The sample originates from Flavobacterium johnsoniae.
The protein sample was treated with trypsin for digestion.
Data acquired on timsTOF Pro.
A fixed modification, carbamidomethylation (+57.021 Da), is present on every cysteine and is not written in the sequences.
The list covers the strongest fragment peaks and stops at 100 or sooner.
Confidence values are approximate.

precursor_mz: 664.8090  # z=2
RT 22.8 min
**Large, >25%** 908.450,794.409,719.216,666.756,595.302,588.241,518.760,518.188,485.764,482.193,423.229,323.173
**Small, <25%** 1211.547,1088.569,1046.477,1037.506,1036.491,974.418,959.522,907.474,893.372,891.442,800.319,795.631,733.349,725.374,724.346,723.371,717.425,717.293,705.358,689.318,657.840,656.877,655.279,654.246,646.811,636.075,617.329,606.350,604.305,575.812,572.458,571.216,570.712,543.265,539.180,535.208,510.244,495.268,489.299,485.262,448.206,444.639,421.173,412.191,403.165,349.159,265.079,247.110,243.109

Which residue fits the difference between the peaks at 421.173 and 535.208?
Peak-to-peak difference 114.035; matches asparagine (N), residue mass 114.043.

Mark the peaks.
243.109 -> internal QN; 403.165 -> b3-H2O; 421.173 -> b3; 423.229 -> y3; 510.244 -> y9-NH3++; 518.188 -> b4-NH3; 518.760 -> y9++; 535.208 -> b4; 588.241 -> b5-H2O; 595.302 -> y5; 705.358 -> y6-H2O; 717.293 -> b6-NH3; 723.371 -> y6; 794.409 -> y7; 908.450 -> y8; 1036.491 -> y9

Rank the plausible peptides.
1. EYQNAQTAFEK (secure)

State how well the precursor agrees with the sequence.
Calc. m/z 664.8095, error -0.8 ppm.

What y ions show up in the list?
y3, y5, y6, y7, y8 and y9.

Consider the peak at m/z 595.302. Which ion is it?
It is y5 at m/z 595.302: the last 5 residues (TAFEK), charge 1+.

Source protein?
Tetratricopeptide repeat-containing protein (SAMN05444388_101881, A0A1M6PWM6), residues 85 to 95.